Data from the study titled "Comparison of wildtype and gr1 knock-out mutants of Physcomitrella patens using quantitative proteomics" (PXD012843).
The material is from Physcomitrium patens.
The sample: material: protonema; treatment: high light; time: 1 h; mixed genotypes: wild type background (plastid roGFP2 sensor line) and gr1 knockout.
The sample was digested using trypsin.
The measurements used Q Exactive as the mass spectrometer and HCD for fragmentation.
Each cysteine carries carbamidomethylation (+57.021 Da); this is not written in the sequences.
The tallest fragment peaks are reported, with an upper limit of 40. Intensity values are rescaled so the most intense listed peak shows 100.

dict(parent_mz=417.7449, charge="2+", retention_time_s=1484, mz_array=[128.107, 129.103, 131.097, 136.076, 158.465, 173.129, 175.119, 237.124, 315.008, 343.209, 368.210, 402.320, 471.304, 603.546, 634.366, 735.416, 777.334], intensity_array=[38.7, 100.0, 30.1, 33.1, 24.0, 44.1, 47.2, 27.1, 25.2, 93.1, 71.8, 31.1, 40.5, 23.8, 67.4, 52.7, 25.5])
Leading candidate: VTYKPAR
Estimated confidence: near certain
Mods: none
Chemical formula: C38H63N11O10
Calculated monoisotopic mass: 833.4759 Da
Precursor mass error: -0.8 ppm
Backbone bonds with an ion: 5 of 6
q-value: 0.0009
Species: Physcomitrium patens
Precursor neutral mass: 833.475 Da
Residues the ladder does not order: P5-A6
Annotation:
y(1)	175.119
y(3)	343.209
y(4)	471.304
y(5)	634.366
y(6)	735.416
y(6)++	368.210
a(2)	173.129
Y immonium	136.076